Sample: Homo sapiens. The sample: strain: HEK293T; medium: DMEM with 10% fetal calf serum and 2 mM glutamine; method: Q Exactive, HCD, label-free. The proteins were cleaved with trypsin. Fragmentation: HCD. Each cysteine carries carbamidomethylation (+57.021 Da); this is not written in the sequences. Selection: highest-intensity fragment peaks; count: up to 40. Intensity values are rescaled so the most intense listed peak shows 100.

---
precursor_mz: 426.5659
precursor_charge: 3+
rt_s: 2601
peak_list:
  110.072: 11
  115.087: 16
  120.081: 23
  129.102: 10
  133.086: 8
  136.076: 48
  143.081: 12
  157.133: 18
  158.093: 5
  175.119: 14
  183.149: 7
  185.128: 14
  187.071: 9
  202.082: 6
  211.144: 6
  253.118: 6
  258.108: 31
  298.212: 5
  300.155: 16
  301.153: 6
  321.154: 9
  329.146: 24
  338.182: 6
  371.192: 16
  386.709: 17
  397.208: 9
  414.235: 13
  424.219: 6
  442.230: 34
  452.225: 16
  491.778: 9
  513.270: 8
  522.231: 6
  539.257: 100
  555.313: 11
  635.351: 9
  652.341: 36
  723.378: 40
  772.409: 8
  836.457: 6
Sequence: AADALIAISNYR
Posterior probability: 99%
Other possibilities: none close
Mods: none
Elemental formula: C56H92N16O18
Mass error: -1.3 ppm
Explained intensity: 80%
Protein's organism: Homo sapiens
Order taken from the database: none
Peaks accounted for:
* 115.09 = a_2
* 136.08 = imm. Y
* 143.08 = b_2
* 157.13 = internal AL-CO
* 158.09 = y_1-NH3
* 175.12 = y_1
* 185.13 = internal AL
* 187.07 = internal AD
* 202.08 = internal SN
* 258.11 = b_3
* 298.21 = internal ALI
* 300.16 = internal DAL
* 301.15 = a_4
* 321.15 = y_2-NH3
* 329.15 = b_4
* 338.18 = y_2
* 371.19 = internal ADAL
* 414.24 = a_5
* 424.22 = b_5-H2O
* 442.23 = b_5
* 452.23 = y_3
* 522.23 = y_4-NH3
* 539.26 = y_4
* 555.31 = b_6
* 652.34 = y_5
* 723.38 = y_6
* 836.46 = y_7